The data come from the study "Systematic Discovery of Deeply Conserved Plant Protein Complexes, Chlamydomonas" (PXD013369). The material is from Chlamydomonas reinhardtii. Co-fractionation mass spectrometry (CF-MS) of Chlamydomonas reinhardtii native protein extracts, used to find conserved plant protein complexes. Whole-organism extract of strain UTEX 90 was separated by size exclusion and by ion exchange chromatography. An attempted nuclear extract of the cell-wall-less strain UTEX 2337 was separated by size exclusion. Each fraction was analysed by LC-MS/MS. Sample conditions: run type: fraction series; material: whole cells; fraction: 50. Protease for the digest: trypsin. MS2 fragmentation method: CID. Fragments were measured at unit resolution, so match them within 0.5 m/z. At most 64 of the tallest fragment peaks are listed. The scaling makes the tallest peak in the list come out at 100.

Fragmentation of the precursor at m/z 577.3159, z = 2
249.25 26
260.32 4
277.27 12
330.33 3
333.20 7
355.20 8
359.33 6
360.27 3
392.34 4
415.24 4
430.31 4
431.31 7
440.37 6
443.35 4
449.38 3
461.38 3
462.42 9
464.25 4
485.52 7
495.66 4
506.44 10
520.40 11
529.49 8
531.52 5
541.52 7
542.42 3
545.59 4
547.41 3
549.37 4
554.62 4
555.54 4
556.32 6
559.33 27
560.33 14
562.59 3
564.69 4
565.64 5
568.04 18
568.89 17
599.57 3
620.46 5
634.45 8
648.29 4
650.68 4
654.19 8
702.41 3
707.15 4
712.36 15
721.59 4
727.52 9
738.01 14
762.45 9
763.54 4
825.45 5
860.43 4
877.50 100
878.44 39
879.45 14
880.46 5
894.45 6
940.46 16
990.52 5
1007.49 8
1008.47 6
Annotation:
a2 249.25
y2 260.32
b2 277.27
y3 359.33
b3 392.34
y4 506.44
b4 520.40
y5 634.45
b5 648.29
y6 762.45
y6 M+1 763.54
y7 877.50
y7 M+1 878.44
b7 894.45
b8 1007.49
b8 M+1 1008.47
Candidates, best first:
  YIDQQFVLK	99%
Molecular formula: C55H84N12O15
Theoretical neutral mass: 1152.6179 Da
Precursor mass error: -0.6 ppm
Matched intensity: 44%
Backbone bonds with an ion: 7 of 8
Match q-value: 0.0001
Measured neutral mass: 1152.617 Da